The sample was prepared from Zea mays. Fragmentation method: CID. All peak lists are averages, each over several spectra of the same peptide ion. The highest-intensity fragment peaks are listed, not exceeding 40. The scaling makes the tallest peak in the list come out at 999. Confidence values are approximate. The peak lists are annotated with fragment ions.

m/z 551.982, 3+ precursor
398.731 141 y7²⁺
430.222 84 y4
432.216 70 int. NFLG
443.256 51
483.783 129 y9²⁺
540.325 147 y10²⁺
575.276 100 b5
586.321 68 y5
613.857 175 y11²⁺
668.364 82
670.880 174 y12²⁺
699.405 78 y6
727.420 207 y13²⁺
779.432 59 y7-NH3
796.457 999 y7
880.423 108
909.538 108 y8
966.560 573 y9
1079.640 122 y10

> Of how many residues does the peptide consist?
15 residues in total.

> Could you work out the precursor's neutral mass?
Evaluating 3 × (m/z − 1.00728) gives 1652.924 Da.

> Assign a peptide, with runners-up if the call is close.
#1 AELNFLGLPLRPGEK, probability 0.99

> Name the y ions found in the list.
y4, y5, y6, y7, y8, y9, y10, y11, y12 and y13.